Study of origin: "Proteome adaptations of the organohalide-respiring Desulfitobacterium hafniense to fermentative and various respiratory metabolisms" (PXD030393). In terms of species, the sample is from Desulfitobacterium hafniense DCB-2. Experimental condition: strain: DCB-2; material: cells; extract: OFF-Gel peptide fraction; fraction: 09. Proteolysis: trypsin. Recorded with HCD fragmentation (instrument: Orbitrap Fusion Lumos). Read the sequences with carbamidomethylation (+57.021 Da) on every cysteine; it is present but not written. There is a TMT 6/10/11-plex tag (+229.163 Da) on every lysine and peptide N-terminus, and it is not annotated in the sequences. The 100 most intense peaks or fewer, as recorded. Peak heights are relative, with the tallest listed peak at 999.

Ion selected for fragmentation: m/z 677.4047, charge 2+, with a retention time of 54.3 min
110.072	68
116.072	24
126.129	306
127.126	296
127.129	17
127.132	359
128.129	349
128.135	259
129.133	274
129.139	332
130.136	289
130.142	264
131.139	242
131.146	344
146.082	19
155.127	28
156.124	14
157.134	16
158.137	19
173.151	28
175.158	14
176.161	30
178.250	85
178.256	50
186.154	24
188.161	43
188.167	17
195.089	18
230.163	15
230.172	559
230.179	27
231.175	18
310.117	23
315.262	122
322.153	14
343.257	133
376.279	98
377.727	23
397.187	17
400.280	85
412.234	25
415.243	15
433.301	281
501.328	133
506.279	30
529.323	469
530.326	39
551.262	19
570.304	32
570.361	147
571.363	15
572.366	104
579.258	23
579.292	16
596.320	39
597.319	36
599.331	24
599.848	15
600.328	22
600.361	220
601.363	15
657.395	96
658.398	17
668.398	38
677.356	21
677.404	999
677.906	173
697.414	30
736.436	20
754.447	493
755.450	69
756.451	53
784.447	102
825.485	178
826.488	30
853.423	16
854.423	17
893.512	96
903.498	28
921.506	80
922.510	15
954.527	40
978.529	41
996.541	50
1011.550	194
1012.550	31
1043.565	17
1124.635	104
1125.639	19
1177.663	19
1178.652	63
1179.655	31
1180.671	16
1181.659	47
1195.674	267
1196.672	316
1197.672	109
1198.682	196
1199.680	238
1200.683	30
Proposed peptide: LGEAPSHGK
Reliability: confident
Runners-up: none close
Monoisotopic mass: 1352.7818 Da | Precursor mass error: +9.6 ppm | Matched intensity: 79% | Backbone bonds with an ion: 8 of 8 | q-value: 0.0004 | From protein: Sporulation initiation inhibitor protein Soj (Dhaf_4954, B8G0L0) | Species: Desulfitobacterium hafniense | Residues the ladder does not order: none
Peak identities: 376.279 [y1]; 433.301 [y2]; 570.361 [y3]; 657.395 [y4]; 754.447 [y5]; 377.727 [y5++]; 825.485 [y6]; 954.527 [y7]; 1011.550 [y8]; 506.279 [y8++]; 343.257 [b1]; 400.280 [b2]; 529.323 [b3]; 600.361 [b4]; 697.414 [b5]; 784.447 [b6]; 921.506 [b7]; 978.529 [b8]; 736.436 [y5-H2O]; 903.498 [b7-H2O]; 315.262 [a1]; 501.328 [a3]; 572.366 [a4]; 756.451 [a6]; 893.512 [a7]; 668.398 [parent-H2O++]; 677.404 [parent++]; 195.089 [internal-HG]; 322.153 [internal-PSH]; 110.072 [imm. H]; 230.172 [cleaved tag]; 126.129 [tag reporter]; 127.126 [tag reporter]; 127.129 [tag reporter]; 127.132 [tag reporter]; 128.129 [tag reporter]; 128.135 [tag reporter]; 129.133 [tag reporter]; 129.139 [tag reporter]; 130.136 [tag reporter]; 130.142 [tag reporter]; 131.139 [tag reporter]; 131.146 [tag reporter]; 231.175 [cleaved tag isotope]; 530.326 [b3 isotope]; 571.363 [y3 isotope]; 601.363 [b4 isotope]; 658.398 [y4 isotope]; 677.906 [parent++ isotope]; 755.450 [y5 isotope]; 826.488 [y6 isotope]; 922.510 [b7 isotope]; 1012.550 [y8 isotope]